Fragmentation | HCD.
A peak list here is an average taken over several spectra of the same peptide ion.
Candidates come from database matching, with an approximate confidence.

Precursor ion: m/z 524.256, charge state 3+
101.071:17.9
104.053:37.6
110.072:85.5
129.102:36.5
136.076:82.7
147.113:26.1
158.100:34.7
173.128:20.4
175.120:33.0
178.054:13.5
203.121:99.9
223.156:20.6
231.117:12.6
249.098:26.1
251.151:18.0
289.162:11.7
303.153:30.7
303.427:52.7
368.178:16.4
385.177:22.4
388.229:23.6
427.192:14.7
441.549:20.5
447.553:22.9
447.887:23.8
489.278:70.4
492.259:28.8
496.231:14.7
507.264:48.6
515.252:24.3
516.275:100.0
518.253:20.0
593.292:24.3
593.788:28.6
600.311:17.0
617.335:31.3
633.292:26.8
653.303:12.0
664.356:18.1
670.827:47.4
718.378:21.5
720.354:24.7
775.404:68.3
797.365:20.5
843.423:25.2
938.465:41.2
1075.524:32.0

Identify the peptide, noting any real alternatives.
MVHQHYGTQTVNR
Conf.: firm, 99%

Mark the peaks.
m/z 175.12: y1
m/z 289.16: y2
m/z 388.23: y3
m/z 489.28: y4
m/z 617.34: y5
m/z 718.38: y6
m/z 775.40: y7
m/z 938.47: y8
m/z 1075.52: y9
m/z 670.83: y11^2
m/z 447.55: y11^3
m/z 720.35: y12^2
m/z 231.12: b2
m/z 368.18: b3
m/z 496.23: b4
m/z 633.29: b5
m/z 427.19: b7^2
m/z 600.31: y5-NH3
m/z 593.29: y10-H2O^2
m/z 593.79: y10-NH3^2
m/z 203.12: a2
m/z 518.25: prec-H2O^3
m/z 101.07: Imm-Q
m/z 104.05: Imm-M
m/z 110.07: Imm-H
m/z 136.08: Imm-Y
m/z 447.89: y11^3 M+1